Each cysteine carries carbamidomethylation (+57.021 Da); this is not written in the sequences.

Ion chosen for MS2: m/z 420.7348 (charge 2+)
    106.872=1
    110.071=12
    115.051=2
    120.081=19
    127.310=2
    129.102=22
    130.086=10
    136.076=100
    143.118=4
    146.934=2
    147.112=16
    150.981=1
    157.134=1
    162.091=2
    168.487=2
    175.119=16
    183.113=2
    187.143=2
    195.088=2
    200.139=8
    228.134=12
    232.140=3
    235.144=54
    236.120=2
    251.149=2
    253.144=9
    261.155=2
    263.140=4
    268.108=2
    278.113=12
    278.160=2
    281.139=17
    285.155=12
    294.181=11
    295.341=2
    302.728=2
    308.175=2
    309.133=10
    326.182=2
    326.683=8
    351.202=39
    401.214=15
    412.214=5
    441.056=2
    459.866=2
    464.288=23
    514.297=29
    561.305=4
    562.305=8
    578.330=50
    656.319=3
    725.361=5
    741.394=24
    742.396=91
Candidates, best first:
1) VYNIGFK: 99%
Modifications: none
Elemental formula: C41H61N9O10
Precursor mass error: +1.1 ppm
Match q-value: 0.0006
Neutral mass: 839.455 Da
Residues the ladder does not order: none
Assigned peaks: 136.076 [immonium Y], 235.144 [a2], 578.330 [y5], 351.202 [y3], 741.394 [y6], 464.288 [y4], 129.102 [y1-H2O], 120.081 [immonium F], 147.112 [y1], 285.155 [int NIG], 278.113 [int YN], 228.134 [int NI], 294.181 [y2], 130.086 [y1-NH3], 200.139 [int NI-CO], 263.140 [b2], 561.305 [y5-NH3]

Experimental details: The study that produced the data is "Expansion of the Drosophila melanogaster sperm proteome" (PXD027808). The origin of the sample is Drosophila melanogaster. Experimental condition: strain: w1118; material: sperm from seminal vesicles; time: 7 days old; medium: cornmeal medium. The digest was prepared with trypsin. Acquired on Q Exactive.